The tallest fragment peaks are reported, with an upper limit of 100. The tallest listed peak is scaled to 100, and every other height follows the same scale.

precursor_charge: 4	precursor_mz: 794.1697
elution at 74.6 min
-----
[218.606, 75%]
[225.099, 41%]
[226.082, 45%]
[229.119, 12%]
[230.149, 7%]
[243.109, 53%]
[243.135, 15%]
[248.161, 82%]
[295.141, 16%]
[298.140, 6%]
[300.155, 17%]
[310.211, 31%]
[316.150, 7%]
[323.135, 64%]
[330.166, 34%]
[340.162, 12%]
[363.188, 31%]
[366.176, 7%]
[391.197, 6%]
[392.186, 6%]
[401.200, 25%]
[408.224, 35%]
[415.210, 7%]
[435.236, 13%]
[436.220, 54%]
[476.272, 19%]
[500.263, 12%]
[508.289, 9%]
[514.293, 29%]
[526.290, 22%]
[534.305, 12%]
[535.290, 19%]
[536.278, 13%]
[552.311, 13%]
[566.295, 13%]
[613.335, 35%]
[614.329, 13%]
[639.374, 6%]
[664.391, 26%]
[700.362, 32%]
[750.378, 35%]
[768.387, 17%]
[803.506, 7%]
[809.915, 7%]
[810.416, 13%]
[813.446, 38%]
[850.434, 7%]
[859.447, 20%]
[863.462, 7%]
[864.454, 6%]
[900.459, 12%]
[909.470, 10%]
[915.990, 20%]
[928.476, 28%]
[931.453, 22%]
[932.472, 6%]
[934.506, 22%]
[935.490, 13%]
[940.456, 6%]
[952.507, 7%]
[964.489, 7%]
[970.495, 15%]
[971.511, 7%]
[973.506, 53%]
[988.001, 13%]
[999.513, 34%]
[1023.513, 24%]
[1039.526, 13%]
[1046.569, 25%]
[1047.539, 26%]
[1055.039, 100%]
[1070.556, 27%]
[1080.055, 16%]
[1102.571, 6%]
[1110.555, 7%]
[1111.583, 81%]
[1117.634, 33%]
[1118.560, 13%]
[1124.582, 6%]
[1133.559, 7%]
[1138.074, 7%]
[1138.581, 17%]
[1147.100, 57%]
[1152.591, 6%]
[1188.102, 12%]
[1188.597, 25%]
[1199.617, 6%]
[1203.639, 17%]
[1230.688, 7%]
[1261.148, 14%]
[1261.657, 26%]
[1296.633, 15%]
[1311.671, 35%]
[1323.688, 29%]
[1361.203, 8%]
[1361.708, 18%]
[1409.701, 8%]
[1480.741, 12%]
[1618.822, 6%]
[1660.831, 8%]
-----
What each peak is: 248.161 y2; 363.188 y3; 476.272 y4; 613.335 y5; 700.362 y6; 813.446 y7; 928.476 y8; 999.513 y9; 500.263 y9^2; 1070.556 y10; 1323.688 y13; 1618.822 y15; 809.915 y15^2; 859.447 y16^2; 915.990 y17^2; 973.506 y18^2; 1055.039 y19^2; 1111.583 y20^2; 1147.100 y21^2; 1203.639 y22^2; 1261.148 y23^2; 1311.671 y24^2; 1361.203 y25^2; 243.109 b2; 340.162 b3; 552.311 b5; 768.387 b7; 952.507 b9; 230.149 y2-H2O; 1152.591 y11-NH3; 850.434 y16-H2O^2; 964.489 y18-H2O^2; 1102.571 y20-H2O^2; 1138.074 y21-H2O^2; 1138.581 y21-NH3^2; 225.099 b2-H2O; 226.082 b2-NH3; 323.135 b3-NH3; 435.236 b4-H2O; 436.220 b4-NH3; 534.305 b5-H2O; 535.290 b5-NH3; 750.378 b7-H2O; 863.462 b8-H2O; 864.454 b8-NH3; 934.506 b9-H2O; 935.490 b9-NH3; 229.119 internal DL; 298.140 internal VTD-H2O; 300.155 internal DLA; 310.211 internal PLV; 316.150 internal VTD; 330.166 internal TDL; 366.176 internal HID; 508.289 internal IVH(+57.02)T; 526.290 internal PLVTD; 639.374 internal PLVTDL; 810.416 y15^2+i; 1261.657 y23^2+i; 1361.708 y25^2+i
Possible sequences:
- QNPLVTDLALYDIVH(+57.02)TPGVAADLSHIDTK (prob. 75%)
Measured neutral mass: 3172.650 Da

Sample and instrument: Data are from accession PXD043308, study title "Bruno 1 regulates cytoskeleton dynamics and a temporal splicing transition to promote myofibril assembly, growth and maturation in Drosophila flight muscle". The sample under study is from Drosophila melanogaster. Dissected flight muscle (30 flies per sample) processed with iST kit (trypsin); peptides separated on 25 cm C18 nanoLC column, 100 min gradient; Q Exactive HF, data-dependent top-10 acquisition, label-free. Sample details: material: flight muscle. Digested with trypsin. The fragmentation method was HCD, and the measurements were made on Q Exactive HF.